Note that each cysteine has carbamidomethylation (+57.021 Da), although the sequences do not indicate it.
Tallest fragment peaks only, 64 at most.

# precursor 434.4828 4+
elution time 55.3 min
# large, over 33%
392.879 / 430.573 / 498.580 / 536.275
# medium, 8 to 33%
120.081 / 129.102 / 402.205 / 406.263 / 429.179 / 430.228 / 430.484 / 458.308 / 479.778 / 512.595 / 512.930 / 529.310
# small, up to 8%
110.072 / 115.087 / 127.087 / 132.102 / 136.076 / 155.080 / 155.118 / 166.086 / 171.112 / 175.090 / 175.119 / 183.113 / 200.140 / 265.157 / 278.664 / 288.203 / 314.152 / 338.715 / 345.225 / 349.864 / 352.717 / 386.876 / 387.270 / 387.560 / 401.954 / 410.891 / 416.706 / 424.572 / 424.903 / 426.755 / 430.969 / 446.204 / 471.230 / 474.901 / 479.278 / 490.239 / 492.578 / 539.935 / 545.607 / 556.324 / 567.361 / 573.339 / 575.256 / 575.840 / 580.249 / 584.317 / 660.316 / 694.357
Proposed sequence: KAMDERRFQDAVRL, probability 99%
Molecular formula: C73H123N25O22S
Precursor error: +1.5 ppm
Intensity explained: 49%
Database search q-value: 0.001
Source protein: ATP-dependent 6-phosphofructokinase, platelet type (PFKP, Q01813)
Residues: 369-382
Species: Homo sapiens
Precursor neutral mass: 1733.902 Da
Residues whose order the peaks leave open: M3-D4, R6-Q9
Ion assignments: {"120.081": "imm. F", "132.102": "y1", "171.112": "AV internal", "183.113": "b2-NH3", "200.140": "b2", "288.203": "y2", "314.152": "b3-NH3", "387.270": "y3", "387.560": "y9+++", "429.179": "b4-NH3", "430.228": "precursor-NH3++++", "430.573": "y10+++", "446.204": "b4", "458.308": "y4", "512.595": "y12+++", "512.930": "y12+++ isotope", "536.275": "y13+++", "573.339": "y5", "694.357": "y11-NH3++"}

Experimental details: The sample was sourced from Homo sapiens. Conditions of this sample: material: prefrontal cortex, sarkosyl-insoluble filament extract; clinical group: FTLD-TDP type C; extract: sarkosyl-insoluble, chymotrypsin digest; fraction: 4. The digest was prepared with chymotrypsin. Data were collected with HCD fragmentation on Q Exactive Plus.